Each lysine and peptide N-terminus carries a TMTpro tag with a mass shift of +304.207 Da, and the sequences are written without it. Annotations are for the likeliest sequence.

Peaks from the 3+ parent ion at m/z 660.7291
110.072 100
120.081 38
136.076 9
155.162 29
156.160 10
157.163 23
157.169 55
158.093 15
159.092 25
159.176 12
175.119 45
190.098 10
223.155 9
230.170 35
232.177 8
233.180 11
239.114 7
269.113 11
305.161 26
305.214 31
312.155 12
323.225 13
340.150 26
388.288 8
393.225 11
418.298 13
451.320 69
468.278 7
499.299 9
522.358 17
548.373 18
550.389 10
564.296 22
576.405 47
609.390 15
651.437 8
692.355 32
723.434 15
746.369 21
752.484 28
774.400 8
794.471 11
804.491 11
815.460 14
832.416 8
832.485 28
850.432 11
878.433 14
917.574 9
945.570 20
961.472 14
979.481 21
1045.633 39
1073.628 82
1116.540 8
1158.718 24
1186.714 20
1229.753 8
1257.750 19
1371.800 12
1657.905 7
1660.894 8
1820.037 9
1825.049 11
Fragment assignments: {"y1": 451.320, "y2": 522.358, "y3": 609.390, "y4": 723.434, "y5": 794.471, "b4": 832.485, "b5": 945.570, "b6": 1073.628, "b7": 1186.714, "b8": 1257.750, "b9": 1371.800, "b4-NH3": 815.460, "a4": 804.491, "a5": 917.574, "a6": 1045.633, "a7": 1158.718, "a8": 1229.753, "whole tag": 305.214}
Top candidate: RLEELQLANSAK
Est. probability: 99%
Formula: C74[13C]14H152N20[15N]4O26 | Calculated monoisotopic mass: 1979.1661 Da | Error: -0.3 ppm | Bonds covered: 8 of 11 | Organism: Homo sapiens | Neutral mass: 1979.165 Da | Order not fixed by the main ion series: R1-E4

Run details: The sample material stems from Homo sapiens. Cleaved with trypsin. Instrument: Q Exactive HF-X. The peak lists were processed by MaxQuant, which moves fragments of known charge to their 1+ m/z.